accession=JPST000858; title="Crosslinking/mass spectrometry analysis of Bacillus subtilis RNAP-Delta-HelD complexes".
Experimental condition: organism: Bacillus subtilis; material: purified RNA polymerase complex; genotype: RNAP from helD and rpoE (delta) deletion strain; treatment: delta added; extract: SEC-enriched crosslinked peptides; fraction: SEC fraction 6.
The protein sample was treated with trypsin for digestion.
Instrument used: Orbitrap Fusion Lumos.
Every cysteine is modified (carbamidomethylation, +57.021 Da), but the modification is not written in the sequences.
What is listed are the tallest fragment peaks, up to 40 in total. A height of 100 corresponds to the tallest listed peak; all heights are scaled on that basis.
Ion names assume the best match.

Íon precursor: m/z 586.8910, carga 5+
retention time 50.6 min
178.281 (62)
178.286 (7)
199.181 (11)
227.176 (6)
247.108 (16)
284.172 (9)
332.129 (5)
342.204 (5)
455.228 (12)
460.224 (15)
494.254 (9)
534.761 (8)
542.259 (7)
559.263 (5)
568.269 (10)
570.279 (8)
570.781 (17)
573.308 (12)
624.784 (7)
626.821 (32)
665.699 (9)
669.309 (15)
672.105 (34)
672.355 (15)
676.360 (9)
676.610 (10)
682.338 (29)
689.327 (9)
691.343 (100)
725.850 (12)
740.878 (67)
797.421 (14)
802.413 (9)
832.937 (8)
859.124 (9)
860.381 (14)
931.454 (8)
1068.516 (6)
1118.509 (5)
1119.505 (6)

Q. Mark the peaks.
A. y11++ at 691.343, y12++ at 740.878, y10++ at 626.821, y11-H2O++ at 682.338, b11++ at 669.309, KEMA internal at 460.224, b7-H2O+ at 860.381, y13++ at 797.421, b12++ at 725.850, b9++ at 568.269, y6+ at 802.413, y5+ at 689.327, y12+++ at 494.254, y2+ at 284.172, y9++ at 570.279, y7+ at 931.454, y8++ at 534.761, y14++ at 832.937, b10-H2O++ at 624.784, y4+ at 542.259, b9-NH3+ iso1 at 1119.505, y8+ at 1068.516, LVE internal at 342.204, b9-H2O++ at 559.263, b9-NH3+ at 1118.509, EMA internal at 332.129

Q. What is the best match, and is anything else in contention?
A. QYSQEELKEMALVEIAHELFEEHK, probability 99%

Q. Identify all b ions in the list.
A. b9, b11 and b12.

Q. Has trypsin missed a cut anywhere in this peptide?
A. 1 missed: after K8.

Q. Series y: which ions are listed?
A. y2, y4, y5, y6, y7, y8, y9, y10, y11, y12, y13 and y14.